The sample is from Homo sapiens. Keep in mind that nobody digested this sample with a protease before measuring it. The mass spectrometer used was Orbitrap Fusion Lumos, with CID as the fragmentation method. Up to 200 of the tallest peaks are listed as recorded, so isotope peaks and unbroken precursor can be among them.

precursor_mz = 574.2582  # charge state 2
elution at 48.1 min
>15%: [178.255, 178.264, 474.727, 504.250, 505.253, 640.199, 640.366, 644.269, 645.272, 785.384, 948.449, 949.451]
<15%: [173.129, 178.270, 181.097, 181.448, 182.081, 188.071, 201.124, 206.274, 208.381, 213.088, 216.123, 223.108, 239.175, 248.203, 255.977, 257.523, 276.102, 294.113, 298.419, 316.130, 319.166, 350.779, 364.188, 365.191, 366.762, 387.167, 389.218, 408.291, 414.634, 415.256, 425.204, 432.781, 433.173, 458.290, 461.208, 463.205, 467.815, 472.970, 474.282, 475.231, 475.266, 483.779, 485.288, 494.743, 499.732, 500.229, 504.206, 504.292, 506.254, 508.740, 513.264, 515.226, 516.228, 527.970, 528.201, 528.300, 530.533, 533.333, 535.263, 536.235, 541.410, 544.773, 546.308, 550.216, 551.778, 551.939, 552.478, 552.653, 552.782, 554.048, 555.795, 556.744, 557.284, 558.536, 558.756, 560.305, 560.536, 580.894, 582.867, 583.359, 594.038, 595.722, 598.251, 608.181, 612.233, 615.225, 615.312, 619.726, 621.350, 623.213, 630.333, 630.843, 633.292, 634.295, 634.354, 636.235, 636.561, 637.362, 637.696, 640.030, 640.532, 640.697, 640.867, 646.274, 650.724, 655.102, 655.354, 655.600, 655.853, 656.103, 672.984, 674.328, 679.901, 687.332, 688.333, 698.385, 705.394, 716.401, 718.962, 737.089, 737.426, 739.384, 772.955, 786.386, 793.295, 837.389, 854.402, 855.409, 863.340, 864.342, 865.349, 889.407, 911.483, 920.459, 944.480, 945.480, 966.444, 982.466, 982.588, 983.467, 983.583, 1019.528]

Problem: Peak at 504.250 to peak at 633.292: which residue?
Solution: The distance between the peaks is 129.042, which fits the residue mass of glutamate (E), 129.043.

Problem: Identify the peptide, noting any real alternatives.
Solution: WEAQEPIQM(+15.99) (confidence 99%)

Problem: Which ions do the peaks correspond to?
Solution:
m/z 294.11: y(2)
m/z 504.25: y(4)
m/z 633.29: y(5)
m/z 316.13: b(2)
m/z 387.17: b(3)
m/z 515.23: b(4)
m/z 644.27: b(5)
m/z 854.40: b(7)
m/z 982.47: b(8)
m/z 276.10: y(2)-18
m/z 505.25: y(4) iso1
m/z 506.25: y(4) iso2
m/z 516.23: b(4) iso1
m/z 634.30: y(5) iso1
m/z 645.27: b(5) iso1
m/z 646.27: b(5) iso2
m/z 855.41: b(7) iso1
m/z 983.47: b(8) iso1

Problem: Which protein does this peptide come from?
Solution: HLA class II histocompatibility antigen, DP alpha 1 chain (HLA-DPA1, P20036), residues 209 to 217.

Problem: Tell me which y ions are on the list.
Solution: y2, y4 and y5.

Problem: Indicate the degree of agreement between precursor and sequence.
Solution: The calculated value is m/z 574.2581, and the resulting error is +0.2 ppm.